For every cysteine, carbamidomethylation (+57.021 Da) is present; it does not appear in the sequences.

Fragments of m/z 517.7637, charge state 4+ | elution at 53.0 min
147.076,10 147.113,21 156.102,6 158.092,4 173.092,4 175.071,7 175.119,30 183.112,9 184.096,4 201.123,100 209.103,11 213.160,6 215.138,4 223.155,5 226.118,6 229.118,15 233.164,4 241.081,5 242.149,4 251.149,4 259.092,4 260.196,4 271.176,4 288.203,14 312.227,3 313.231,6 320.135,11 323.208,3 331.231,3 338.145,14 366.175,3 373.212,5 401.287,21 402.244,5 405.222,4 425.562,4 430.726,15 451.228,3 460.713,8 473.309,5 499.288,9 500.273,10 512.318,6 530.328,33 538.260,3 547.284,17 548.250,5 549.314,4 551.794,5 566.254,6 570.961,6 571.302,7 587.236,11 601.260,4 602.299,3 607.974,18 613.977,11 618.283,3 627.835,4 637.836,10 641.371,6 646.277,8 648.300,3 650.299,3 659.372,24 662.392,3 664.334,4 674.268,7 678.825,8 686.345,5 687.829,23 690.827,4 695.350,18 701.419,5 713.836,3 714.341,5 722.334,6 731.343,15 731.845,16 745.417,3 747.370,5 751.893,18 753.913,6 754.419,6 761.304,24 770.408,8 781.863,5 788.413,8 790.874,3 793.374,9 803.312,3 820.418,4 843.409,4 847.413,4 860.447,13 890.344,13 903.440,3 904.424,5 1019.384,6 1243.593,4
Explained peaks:
147.113: y1
201.123: a2
229.118: b2
260.196: y2
320.135: internal-EAH-H2O
331.231: y3
338.145: internal-EAH
366.175: internal-HID
373.212: y6++
425.562: y11+++
430.726: y7++
451.228: internal-LEAH
538.260: a5
547.284: y14+++
548.250: b5-H2O
551.794: y9++
566.254: b5
570.961: y15+++
571.302: y5-H2O
613.977: y16+++
637.836: y11++
686.345: y12-H2O++
695.350: y12++
731.845: b13-NH3++
745.417: y6
751.893: y13++
820.418: y14++
843.409: y7-NH3
860.447: y7
Plausible peptides:
1. DLEAHIDTANKN(deam)REEAIK [98%]
Modifications: deamidation on N12; Elemental formula: C86H142N26O33; Calculated mass: 2067.0233 Da; Precursor mass error: +1.2 ppm; Matched intensity: 39%; Backbone bonds with an ion: 12 of 17; Source protein: Myosin-9 (Myh9, Q8VDD5); Observed mass: 2067.026 Da

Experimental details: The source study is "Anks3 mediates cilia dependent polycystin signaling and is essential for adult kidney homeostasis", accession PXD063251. The sample was sourced from Mus musculus. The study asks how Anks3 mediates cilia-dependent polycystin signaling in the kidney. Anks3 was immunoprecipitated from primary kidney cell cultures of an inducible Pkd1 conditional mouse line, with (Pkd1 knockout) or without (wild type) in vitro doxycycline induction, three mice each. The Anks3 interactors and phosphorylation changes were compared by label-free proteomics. Conditions of this sample: strain: Pkd1 flox/flox; Pax8rtTA; TetOCre; material: primary kidney cell culture; extract: anti-Anks3 immunoprecipitate, 75 kDa gel band. Enzymatic digestion was performed using trypsin. Spectrometer: Q Exactive Plus.